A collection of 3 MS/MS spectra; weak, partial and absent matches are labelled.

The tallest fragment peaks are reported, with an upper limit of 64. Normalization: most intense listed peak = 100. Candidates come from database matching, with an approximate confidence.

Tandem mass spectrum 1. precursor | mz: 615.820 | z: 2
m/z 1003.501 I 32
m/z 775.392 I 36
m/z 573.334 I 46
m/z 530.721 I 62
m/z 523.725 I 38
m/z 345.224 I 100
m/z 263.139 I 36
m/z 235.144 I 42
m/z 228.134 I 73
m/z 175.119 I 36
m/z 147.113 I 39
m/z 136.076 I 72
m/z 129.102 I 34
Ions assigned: {"175.12": "y(1)+", "228.13": "b(2)+", "345.22": "y(3)+", "573.33": "y(5)+", "775.39": "y(7)+", "1003.50": "y(9)+"}
Leading candidate: INVESDIN[Deamidated]GLR (98%)
Mods: deamidation on N8
Formula: C51H87N15O20
Bond coverage: 5 of 10
From protein: Keratin, type I cytoskeletal 14 (Krt14, Q6IFV1)
Protein positions: 219-229
Residues whose order the peaks leave open: I1-N2, V3-E4, S5-D6, I7-N8, G9-L10

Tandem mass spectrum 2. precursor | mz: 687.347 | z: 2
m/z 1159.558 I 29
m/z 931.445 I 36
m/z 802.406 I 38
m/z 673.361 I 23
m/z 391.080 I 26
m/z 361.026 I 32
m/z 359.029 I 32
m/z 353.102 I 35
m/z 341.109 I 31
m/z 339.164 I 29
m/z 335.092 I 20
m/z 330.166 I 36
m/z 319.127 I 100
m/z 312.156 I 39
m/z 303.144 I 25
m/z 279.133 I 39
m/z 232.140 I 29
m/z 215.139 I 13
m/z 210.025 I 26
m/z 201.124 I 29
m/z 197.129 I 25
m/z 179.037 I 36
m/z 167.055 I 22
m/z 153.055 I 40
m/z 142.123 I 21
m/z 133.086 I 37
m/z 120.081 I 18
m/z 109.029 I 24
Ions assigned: {"197.13": "b(2)-H2O+", "215.14": "b(2)+", "232.14": "y(2)+", "312.16": "b(3)-H2O+", "330.17": "b(3)+", "673.36": "y(6)+", "802.41": "y(7)+", "931.45": "y(8)+", "1159.56": "y(10)+"}
Leading candidate: LTDLEEALQQ[Deamidated]GR (65%); alternatively LTDLEEALQ[Deamidated]QGR (35%)
Localization is not certain.
From protein: Keratin, type II cytoskeletal 2 epidermal (Krt2, Q6IG02)
Protein positions: 462-473

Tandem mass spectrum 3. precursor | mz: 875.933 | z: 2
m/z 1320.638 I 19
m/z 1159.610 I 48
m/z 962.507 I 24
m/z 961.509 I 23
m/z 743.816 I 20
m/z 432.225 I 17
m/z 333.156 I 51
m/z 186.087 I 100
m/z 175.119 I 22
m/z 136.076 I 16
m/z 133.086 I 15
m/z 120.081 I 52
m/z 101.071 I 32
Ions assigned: {"101.07": "a(1)+", "120.08": "imm(F)", "136.08": "imm(Y)", "175.12": "y(1)+", "186.09": "b(2)+", "333.16": "b(3)+", "432.23": "b(4)+", "961.51": "y(8)+", "962.51": "y(8)+ isotope", "1159.61": "y(10)+"}
Leading candidate: [Carbamidomethyl]-AGFVC[Carbamidomethyl]PTPPYQSLTR (40%); alternatively none of these (60%)

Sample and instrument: organism=Rattus norvegicus. Cleavage enzyme: trypsin.